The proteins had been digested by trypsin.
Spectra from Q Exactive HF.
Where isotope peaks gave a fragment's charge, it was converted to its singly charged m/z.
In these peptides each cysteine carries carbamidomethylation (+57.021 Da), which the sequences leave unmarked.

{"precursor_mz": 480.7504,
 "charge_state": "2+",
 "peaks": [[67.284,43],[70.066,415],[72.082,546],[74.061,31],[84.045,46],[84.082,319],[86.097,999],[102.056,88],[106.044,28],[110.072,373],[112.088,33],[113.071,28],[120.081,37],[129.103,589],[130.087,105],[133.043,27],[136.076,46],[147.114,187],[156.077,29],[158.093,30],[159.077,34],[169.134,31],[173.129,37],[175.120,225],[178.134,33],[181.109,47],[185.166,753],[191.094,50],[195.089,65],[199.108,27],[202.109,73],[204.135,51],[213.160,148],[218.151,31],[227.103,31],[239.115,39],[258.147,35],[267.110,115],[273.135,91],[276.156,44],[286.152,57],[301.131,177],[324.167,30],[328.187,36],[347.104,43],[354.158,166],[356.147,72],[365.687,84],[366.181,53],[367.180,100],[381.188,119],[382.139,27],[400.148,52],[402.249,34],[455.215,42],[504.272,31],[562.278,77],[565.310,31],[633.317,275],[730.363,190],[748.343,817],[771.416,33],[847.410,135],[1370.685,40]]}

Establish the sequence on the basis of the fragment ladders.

From precursor m/z 480.7504 and charge 2+, the neutral mass comes to 959.486 Da.

y series read C-terminus first; origin at water plus a proton (19.018):
y1 175.120: +156.102 = R
y3 402.249: +227.129 = perhaps A + R, or L/I + N, or Q + V (order unknown)
y4 562.278: +160.029 = C(+57.02)
y5 633.317: +71.039 = A
y6 748.343: +115.026 = D
y7 847.410: +99.067 = V
Spacing between the final y ion and MH+: 113.08 = L/I

The b-ion series, read from the N-terminus, with a start of 1.007 (one proton):
b2 213.160: +212.153 = perhaps L/I + V (order unknown)
b3 328.187: +115.027 = D

The steps fix LVDAC<gap 227.129>R, where a mass stands for residues that they leave open. L stands for leucine or isoleucine, which have the same mass.

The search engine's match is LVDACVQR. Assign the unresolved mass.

The gap of 227.129 is VQ, calculated 227.127.
Its calculated mass is 959.486 Da, and the precursor gives 959.486.

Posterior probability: 0.99
Fragment assignments:
y1 +R	175.120
y3 +VQ	402.249
y4 +C	562.278
y5 +A	633.317
y6 +D	748.343
y7 +V	847.410
b2 +LV	213.160
b3 +D	328.187
y1-NH3	158.093
y2-NH3	286.152
a2	185.166
internal-DAC	347.104
V immonium	72.082
Q-NH3 immonium	84.045
L/I immonium	86.097
R-NH3 immonium	112.088
C(cam) immonium	133.043